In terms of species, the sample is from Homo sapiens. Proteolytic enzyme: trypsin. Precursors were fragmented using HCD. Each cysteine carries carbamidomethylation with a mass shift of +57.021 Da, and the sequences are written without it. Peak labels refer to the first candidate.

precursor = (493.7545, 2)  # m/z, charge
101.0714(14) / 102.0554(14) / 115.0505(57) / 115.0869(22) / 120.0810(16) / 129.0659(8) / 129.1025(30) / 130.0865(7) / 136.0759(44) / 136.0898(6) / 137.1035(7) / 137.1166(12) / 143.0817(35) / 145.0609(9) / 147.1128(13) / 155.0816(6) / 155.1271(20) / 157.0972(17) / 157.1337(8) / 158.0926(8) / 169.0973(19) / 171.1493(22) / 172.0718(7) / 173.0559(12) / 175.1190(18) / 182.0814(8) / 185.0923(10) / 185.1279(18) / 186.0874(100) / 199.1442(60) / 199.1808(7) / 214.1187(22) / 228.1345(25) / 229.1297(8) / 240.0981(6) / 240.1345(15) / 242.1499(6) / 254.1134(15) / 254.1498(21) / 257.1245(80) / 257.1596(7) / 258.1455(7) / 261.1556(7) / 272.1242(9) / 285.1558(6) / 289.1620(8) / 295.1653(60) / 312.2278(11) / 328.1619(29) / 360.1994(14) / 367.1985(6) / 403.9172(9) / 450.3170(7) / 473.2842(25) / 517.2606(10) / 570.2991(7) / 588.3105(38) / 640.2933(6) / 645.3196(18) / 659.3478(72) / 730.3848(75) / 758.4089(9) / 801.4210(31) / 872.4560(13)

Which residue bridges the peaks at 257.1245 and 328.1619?
The gap equals 71.0374 and corresponds to alanine (A), which has a residue mass of 71.0371.

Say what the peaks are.
y1 +R = 175.1190, y2 +N = 289.1620, y3 +A = 360.1994, y4 +L = 473.2842, y5 +D = 588.3105, y6 +A = 659.3478, y7 +A = 730.3848, y8 +A = 801.4210, y9 +A = 872.4560, b1 +[Carbamyl]-A = 115.0505, b2 +A = 186.0874, b3 +A = 257.1245, b4 +A = 328.1619, y5-H2O = 570.2991, a2 = 158.0926, a3 = 229.1297, int(AA-CO) = 115.0869, int(AA) = 143.0817, int(LA-CO) = 157.1337, int(LA) = 185.1279, int(AAA) = 214.1187, int(AAAA) = 285.1558

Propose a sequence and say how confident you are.
[Carbamyl]-AAAAADLANR
Probability correct: 0.99
Alternative assignments: n/a

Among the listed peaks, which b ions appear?
b1, b2, b3 and b4.

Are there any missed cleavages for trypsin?
No site was missed.

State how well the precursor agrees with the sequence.
The deviation from the calculated m/z of 493.7543 is +0.3 ppm.